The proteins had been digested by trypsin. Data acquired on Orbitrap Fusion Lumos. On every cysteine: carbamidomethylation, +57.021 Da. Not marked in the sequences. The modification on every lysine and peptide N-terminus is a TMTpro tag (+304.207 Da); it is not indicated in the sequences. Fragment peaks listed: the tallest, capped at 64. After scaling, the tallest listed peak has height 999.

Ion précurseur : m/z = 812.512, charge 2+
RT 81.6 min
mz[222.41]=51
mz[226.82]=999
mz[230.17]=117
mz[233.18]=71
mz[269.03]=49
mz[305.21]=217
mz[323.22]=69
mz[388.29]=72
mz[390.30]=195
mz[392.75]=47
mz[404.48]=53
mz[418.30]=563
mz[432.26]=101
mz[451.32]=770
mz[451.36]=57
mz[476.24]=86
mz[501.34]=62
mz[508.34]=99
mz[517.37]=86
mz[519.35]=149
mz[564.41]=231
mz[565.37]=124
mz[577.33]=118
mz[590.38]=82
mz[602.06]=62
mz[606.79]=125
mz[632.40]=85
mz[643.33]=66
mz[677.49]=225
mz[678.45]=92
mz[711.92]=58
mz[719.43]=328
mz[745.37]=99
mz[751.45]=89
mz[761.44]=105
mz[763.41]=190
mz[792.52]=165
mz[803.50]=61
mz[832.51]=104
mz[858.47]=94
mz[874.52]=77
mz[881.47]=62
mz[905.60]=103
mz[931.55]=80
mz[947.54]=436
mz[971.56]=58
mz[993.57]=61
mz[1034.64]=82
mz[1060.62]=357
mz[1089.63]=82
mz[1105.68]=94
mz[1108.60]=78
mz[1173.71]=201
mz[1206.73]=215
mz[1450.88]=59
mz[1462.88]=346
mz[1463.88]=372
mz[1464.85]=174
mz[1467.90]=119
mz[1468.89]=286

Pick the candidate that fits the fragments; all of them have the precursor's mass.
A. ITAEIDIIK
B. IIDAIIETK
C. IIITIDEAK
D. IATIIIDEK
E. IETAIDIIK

Candidate A.

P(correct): 99%
Fragment annotation:
- 305.21: intact tag
- 390.30: a(1)
- 418.30: b(1)
- 451.32: y(1)
- 501.34: b(2)-H2O
- 519.35: b(2)
- 564.41: y(2)
- 590.38: b(3)
- 677.49: y(3)
- 719.43: b(4)
- 792.52: y(4)
- 803.50: p-H2O(2+)
- 832.51: b(5)
- 905.60: y(5)
- 947.54: b(6)
- 1034.64: y(6)
- 1060.62: b(7)
- 1105.68: y(7)
- 1173.71: b(8)
- 1206.73: y(8)